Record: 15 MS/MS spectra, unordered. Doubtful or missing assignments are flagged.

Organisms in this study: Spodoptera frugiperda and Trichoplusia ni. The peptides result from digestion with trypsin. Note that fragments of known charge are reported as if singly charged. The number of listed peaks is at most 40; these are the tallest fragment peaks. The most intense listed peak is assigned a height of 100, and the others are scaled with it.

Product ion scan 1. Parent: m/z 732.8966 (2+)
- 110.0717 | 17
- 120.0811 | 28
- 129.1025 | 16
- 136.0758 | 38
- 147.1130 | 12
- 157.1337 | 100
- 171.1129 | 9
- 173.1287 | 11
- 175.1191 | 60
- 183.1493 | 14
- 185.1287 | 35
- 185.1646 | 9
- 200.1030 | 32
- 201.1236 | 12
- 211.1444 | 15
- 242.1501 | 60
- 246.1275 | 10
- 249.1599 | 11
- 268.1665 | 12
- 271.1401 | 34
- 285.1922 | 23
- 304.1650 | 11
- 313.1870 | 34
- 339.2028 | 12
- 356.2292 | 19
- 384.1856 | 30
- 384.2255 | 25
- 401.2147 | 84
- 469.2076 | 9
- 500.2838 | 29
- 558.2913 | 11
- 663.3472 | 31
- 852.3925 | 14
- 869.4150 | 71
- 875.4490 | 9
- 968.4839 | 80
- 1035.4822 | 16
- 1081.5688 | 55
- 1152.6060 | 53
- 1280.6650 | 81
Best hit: no confident match

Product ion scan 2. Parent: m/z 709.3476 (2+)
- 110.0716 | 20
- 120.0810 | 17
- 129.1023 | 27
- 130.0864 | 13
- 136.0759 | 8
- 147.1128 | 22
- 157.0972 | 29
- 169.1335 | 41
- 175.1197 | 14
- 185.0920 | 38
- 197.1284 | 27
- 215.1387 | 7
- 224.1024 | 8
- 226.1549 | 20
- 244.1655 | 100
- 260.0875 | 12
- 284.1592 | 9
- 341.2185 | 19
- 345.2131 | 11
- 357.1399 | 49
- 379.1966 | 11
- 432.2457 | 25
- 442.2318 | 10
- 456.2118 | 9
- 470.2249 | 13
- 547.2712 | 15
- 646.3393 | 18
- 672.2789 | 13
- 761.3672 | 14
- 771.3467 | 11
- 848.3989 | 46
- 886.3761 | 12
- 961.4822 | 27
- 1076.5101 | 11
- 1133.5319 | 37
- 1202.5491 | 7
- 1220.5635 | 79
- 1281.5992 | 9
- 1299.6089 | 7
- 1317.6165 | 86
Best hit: not identified

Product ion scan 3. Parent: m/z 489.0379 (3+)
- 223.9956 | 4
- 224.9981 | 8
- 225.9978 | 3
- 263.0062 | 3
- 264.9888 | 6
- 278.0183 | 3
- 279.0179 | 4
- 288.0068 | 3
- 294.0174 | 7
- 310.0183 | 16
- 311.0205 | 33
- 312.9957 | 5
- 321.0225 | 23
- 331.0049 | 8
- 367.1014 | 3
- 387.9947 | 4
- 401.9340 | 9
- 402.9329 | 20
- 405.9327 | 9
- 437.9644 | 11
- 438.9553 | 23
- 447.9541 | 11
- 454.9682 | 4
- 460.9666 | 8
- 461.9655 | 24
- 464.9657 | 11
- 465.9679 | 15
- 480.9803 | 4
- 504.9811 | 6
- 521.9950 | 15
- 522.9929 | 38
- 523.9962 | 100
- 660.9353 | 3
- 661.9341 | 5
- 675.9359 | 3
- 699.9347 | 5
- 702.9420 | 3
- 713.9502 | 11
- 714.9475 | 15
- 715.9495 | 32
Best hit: no reliable match

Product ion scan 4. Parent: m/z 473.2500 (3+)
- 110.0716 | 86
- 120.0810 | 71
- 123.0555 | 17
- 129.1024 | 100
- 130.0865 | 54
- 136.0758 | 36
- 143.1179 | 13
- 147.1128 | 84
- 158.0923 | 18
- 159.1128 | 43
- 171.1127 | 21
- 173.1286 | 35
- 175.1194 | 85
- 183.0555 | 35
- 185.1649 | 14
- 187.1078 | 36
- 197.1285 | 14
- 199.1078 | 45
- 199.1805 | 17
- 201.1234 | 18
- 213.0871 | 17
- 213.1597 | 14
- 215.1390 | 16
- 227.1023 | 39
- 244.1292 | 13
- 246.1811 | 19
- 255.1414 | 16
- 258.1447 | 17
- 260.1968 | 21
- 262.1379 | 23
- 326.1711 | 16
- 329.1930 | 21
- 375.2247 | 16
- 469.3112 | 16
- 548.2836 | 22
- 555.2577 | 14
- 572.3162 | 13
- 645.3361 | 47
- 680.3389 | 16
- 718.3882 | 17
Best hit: not identified

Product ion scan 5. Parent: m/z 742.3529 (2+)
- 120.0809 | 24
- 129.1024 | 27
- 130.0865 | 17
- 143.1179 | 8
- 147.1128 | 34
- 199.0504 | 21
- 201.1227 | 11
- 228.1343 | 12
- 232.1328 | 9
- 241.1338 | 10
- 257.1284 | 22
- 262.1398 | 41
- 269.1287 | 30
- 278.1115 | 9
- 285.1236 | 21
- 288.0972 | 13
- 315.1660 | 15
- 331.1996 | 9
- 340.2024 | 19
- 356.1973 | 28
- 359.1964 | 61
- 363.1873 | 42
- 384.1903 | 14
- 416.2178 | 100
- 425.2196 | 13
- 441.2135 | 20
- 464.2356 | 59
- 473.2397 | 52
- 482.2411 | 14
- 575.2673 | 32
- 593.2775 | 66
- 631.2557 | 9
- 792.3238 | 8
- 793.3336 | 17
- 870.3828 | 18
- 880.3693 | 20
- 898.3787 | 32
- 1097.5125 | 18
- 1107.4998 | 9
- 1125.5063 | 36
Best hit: not identified

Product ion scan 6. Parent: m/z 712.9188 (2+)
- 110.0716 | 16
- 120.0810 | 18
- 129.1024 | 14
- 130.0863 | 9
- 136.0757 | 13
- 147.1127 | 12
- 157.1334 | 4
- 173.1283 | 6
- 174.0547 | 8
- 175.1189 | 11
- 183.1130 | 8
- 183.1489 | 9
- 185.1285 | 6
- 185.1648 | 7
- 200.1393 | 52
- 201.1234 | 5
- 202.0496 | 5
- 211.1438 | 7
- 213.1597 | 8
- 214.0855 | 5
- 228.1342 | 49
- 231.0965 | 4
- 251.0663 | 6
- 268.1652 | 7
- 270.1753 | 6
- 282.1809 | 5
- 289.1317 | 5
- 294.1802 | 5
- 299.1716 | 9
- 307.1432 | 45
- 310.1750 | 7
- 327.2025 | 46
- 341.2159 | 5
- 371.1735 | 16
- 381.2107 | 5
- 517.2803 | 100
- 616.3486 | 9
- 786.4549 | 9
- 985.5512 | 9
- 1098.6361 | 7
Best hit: no peptide assigned

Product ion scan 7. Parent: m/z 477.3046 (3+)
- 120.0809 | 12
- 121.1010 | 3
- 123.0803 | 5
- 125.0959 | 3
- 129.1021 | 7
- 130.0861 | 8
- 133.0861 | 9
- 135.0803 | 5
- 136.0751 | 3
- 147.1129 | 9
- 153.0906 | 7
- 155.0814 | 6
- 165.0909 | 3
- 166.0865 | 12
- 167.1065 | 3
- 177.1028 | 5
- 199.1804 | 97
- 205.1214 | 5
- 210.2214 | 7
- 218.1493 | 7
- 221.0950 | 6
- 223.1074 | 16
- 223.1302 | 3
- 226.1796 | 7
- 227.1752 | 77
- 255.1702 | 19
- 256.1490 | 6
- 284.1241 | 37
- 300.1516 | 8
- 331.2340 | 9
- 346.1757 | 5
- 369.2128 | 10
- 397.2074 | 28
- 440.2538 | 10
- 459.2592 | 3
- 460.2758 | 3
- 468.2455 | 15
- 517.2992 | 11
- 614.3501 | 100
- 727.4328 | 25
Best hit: unidentified

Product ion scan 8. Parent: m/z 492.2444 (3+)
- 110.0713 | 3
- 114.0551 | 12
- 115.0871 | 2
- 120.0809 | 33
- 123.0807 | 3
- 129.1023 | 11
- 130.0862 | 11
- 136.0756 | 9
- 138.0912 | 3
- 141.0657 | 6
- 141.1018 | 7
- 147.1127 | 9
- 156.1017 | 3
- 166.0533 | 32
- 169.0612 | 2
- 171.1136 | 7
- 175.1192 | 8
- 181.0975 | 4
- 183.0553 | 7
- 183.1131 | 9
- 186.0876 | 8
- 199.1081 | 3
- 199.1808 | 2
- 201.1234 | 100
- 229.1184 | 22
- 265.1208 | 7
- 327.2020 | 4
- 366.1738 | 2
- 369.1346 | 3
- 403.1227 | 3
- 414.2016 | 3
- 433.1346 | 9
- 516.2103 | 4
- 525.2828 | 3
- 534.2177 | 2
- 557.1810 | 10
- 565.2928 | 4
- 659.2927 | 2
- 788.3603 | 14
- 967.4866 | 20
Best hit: none found

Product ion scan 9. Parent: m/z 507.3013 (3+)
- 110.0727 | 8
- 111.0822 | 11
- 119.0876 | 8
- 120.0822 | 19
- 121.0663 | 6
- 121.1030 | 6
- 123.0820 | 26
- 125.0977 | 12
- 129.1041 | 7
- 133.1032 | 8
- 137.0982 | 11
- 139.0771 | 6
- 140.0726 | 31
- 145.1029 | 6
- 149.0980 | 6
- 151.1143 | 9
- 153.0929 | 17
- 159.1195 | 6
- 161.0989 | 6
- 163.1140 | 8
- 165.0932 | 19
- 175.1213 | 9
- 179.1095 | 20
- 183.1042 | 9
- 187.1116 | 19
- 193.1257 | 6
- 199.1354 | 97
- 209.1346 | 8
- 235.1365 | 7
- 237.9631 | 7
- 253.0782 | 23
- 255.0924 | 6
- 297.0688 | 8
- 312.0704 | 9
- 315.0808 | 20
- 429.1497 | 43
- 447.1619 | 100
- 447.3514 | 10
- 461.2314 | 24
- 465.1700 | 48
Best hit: no peptide assigned

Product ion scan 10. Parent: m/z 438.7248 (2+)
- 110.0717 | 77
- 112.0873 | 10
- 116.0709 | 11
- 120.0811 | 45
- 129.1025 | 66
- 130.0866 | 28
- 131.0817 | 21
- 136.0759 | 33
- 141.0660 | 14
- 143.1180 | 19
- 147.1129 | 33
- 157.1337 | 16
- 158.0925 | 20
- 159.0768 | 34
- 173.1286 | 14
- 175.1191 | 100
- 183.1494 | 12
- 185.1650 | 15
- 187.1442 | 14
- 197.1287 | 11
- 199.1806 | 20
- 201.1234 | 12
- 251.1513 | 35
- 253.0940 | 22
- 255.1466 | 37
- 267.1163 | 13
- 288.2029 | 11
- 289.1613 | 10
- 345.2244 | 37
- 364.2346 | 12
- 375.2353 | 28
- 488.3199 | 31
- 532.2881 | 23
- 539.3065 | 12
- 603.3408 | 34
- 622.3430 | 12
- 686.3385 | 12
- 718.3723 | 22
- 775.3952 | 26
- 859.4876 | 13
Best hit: TGDDISLR [0.99]
Theoretical neutral mass: 875.4349 Da; Mass error: +0.2 ppm
Ion assignments:
- 110.0717 | 77 <unknown>
- 112.0873 | 10 <imm R-NH3>
- 116.0709 | 11 <unknown>
- 120.0811 | 45 <unknown>
- 129.1025 | 66 <unknown>
- 130.0866 | 28 <unknown>
- 131.0817 | 21 <a2>
- 136.0759 | 33 <unknown>
- 141.0660 | 14 <b2-H2O>
- 143.1180 | 19 <unknown>
- 147.1129 | 33 <unknown>
- 157.1337 | 16 <unknown>
- 158.0925 | 20 <y1-NH3>
- 159.0768 | 34 <b2>
- 173.1286 | 14 <unknown>
- 175.1191 | 100 <y1>
- 183.1494 | 12 <unknown>
- 185.1650 | 15 <unknown>
- 187.1442 | 14 <unknown>
- 197.1287 | 11 <unknown>
- 199.1806 | 20 <unknown>
- 201.1234 | 12 <unknown>
- 251.1513 | 35 <unknown>
- 253.0940 | 22 <unknown>
- 255.1466 | 37 <unknown>
- 267.1163 | 13 <unknown>
- 288.2029 | 11 <y2>
- 289.1613 | 10 <unknown>
- 345.2244 | 37 <unknown>
- 364.2346 | 12 <unknown>
- 375.2353 | 28 <y3>
- 488.3199 | 31 <y4>
- 532.2881 | 23 <unknown>
- 539.3065 | 12 <unknown>
- 603.3408 | 34 <y5>
- 622.3430 | 12 <unknown>
- 686.3385 | 12 <unknown>
- 718.3723 | 22 <y6>
- 775.3952 | 26 <y7>
- 859.4876 | 13 <unknown>

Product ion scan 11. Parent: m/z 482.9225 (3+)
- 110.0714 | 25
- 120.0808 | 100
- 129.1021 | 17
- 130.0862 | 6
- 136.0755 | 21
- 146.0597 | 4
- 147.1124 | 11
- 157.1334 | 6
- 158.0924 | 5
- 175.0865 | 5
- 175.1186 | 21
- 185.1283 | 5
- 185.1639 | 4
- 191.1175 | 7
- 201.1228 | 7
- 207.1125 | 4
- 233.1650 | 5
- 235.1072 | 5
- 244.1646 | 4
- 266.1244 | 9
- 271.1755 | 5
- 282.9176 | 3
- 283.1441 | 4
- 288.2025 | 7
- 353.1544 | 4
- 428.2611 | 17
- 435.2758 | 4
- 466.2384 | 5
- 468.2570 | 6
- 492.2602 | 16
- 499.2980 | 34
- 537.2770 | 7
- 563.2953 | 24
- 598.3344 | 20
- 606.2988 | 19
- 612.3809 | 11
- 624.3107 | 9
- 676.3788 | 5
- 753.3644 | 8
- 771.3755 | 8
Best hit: HQSLASFLAGM(ox)LR [0.99]
Theoretical neutral mass: 1445.7449 Da; Mass error: +0.5 ppm
Ion assignments:
- 110.0714 | 25 <imm H>
- 120.0808 | 100 <imm F>
- 129.1021 | 17 <unknown>
- 130.0862 | 6 <unknown>
- 136.0755 | 21 <unknown>
- 146.0597 | 4 <unknown>
- 147.1124 | 11 <unknown>
- 157.1334 | 6 <int. LA-CO>
- 158.0924 | 5 <y1-NH3>
- 175.0865 | 5 <unknown>
- 175.1186 | 21 <y1>
- 185.1283 | 5 <int. LA>
- 185.1639 | 4 <unknown>
- 191.1175 | 7 <unknown>
- 201.1228 | 7 <int. SL>
- 207.1125 | 4 <int. SF-CO>
- 233.1650 | 5 <unknown>
- 235.1072 | 5 <int. SF>
- 244.1646 | 4 <unknown>
- 266.1244 | 9 <b2>
- 271.1755 | 5 <y2-NH3>
- 282.9176 | 3 <unknown>
- 283.1441 | 4 <unknown>
- 288.2025 | 7 <y2>
- 353.1544 | 4 <b3>
- 428.2611 | 17 <y4-CH4SO>
- 435.2758 | 4 <unknown>
- 466.2384 | 5 <b4>
- 468.2570 | 6 <unknown>
- 492.2602 | 16 <y4>
- 499.2980 | 34 <y5-CH4SO>
- 537.2770 | 7 <b5>
- 563.2953 | 24 <y5>
- 598.3344 | 20 <unknown>
- 606.2988 | 19 <b6-H2O>
- 612.3809 | 11 <y6-CH4SO>
- 624.3107 | 9 <b6>
- 676.3788 | 5 <y6>
- 753.3644 | 8 <b7-H2O>
- 771.3755 | 8 <b7>

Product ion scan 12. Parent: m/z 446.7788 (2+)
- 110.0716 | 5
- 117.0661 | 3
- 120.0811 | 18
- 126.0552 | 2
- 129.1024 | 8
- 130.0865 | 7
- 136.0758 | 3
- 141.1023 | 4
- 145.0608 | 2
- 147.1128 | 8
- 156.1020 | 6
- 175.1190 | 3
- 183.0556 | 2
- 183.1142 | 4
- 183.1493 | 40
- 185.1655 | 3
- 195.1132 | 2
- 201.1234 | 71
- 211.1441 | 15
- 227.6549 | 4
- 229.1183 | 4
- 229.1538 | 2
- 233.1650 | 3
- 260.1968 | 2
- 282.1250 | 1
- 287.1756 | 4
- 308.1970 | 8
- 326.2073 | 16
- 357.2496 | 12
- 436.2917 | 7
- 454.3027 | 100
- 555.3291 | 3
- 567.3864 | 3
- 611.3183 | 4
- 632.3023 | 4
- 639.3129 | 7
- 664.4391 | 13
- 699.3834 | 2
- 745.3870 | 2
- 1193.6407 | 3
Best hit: DIPIPPLK [0.98]
Theoretical neutral mass: 891.5430 Da; Mass error: +0.1 ppm
Ion assignments:
- 110.0716 | 5 <unknown>
- 117.0661 | 3 <unknown>
- 120.0811 | 18 <unknown>
- 126.0552 | 2 <unknown>
- 129.1024 | 8 <y1-H2O>
- 130.0865 | 7 <y1-NH3>
- 136.0758 | 3 <unknown>
- 141.1023 | 4 <unknown>
- 145.0608 | 2 <unknown>
- 147.1128 | 8 <y1>
- 156.1020 | 6 <unknown>
- 175.1190 | 3 <unknown>
- 183.0556 | 2 <unknown>
- 183.1142 | 4 <unknown>
- 183.1493 | 40 <int. IP-CO>
- 185.1655 | 3 <unknown>
- 195.1132 | 2 <int. PP>
- 201.1234 | 71 <a2>
- 211.1441 | 15 <int. IP>
- 227.6549 | 4 <y4^2>
- 229.1183 | 4 <b2>
- 229.1538 | 2 <unknown>
- 233.1650 | 3 <unknown>
- 260.1968 | 2 <y2>
- 282.1250 | 1 <unknown>
- 287.1756 | 4 <unknown>
- 308.1970 | 8 <int. PIP>
- 326.2073 | 16 <unknown>
- 357.2496 | 12 <y3>
- 436.2917 | 7 <y4-H2O>
- 454.3027 | 100 <y4>
- 555.3291 | 3 <unknown>
- 567.3864 | 3 <y5>
- 611.3183 | 4 <unknown>
- 632.3023 | 4 <unknown>
- 639.3129 | 7 <unknown>
- 664.4391 | 13 <y6>
- 699.3834 | 2 <unknown>
- 745.3870 | 2 <unknown>
- 1193.6407 | 3 <unknown>

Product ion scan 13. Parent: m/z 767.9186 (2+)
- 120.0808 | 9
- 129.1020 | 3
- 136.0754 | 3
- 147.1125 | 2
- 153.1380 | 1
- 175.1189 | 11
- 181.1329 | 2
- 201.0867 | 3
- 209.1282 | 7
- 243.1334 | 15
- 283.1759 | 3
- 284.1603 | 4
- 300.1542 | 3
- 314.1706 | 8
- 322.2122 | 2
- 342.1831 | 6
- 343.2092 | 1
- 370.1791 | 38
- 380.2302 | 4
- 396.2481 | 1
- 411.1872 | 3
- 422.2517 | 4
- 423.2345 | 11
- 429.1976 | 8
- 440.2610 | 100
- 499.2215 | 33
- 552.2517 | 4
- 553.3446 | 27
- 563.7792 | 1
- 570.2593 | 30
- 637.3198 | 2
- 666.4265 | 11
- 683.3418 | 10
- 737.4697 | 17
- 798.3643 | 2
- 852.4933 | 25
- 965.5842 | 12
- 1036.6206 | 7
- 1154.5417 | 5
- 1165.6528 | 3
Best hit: not identified

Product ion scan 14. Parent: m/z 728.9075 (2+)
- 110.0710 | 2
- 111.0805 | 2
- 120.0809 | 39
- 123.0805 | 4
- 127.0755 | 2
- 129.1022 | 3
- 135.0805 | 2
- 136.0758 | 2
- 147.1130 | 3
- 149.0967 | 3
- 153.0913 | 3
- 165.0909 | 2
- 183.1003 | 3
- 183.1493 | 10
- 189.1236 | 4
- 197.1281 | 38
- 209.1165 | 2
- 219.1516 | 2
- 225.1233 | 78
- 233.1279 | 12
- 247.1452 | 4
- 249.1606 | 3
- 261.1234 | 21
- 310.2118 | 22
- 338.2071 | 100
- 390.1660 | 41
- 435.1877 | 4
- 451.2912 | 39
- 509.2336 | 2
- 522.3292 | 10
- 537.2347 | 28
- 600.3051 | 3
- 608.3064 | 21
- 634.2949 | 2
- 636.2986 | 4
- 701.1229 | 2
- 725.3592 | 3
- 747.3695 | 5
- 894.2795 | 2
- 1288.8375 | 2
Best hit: none found

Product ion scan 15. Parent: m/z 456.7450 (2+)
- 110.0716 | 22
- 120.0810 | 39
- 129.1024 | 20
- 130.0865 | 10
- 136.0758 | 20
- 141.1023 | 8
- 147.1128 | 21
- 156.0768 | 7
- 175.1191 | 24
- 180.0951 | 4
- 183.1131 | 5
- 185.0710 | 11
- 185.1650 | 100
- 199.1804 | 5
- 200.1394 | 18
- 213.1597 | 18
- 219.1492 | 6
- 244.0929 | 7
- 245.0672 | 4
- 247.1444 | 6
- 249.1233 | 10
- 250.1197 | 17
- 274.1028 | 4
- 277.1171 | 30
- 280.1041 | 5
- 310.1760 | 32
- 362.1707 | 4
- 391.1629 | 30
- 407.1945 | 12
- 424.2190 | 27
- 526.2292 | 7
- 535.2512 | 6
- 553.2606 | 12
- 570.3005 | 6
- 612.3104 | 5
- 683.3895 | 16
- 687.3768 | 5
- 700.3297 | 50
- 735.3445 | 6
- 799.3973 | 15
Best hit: IVFENYK [0.95]
Theoretical neutral mass: 911.4753 Da; Mass error: +0.2 ppm
Ion assignments:
- 110.0716 | 22 <unknown>
- 120.0810 | 39 <imm F>
- 129.1024 | 20 <y1-H2O>
- 130.0865 | 10 <y1-NH3>
- 136.0758 | 20 <imm Y>
- 141.1023 | 8 <unknown>
- 147.1128 | 21 <y1>
- 156.0768 | 7 <unknown>
- 175.1191 | 24 <unknown>
- 180.0951 | 4 <unknown>
- 183.1131 | 5 <unknown>
- 185.0710 | 11 <unknown>
- 185.1650 | 100 <a2>
- 199.1804 | 5 <unknown>
- 200.1394 | 18 <unknown>
- 213.1597 | 18 <b2>
- 219.1492 | 6 <int. VF-CO>
- 244.0929 | 7 <int. EN>
- 245.0672 | 4 <unknown>
- 247.1444 | 6 <int. VF>
- 249.1233 | 10 <int. FE-CO>
- 250.1197 | 17 <unknown>
- 274.1028 | 4 <unknown>
- 277.1171 | 30 <int. FE>
- 280.1041 | 5 <unknown>
- 310.1760 | 32 <y2>
- 362.1707 | 4 <unknown>
- 391.1629 | 30 <int. FEN>
- 407.1945 | 12 <y3-NH3>
- 424.2190 | 27 <y3>
- 526.2292 | 7 <unknown>
- 535.2512 | 6 <y4-H2O>
- 553.2606 | 12 <y4>
- 570.3005 | 6 <unknown>
- 612.3104 | 5 <unknown>
- 683.3895 | 16 <unknown>
- 687.3768 | 5 <unknown>
- 700.3297 | 50 <y5>
- 735.3445 | 6 <unknown>
- 799.3973 | 15 <y6>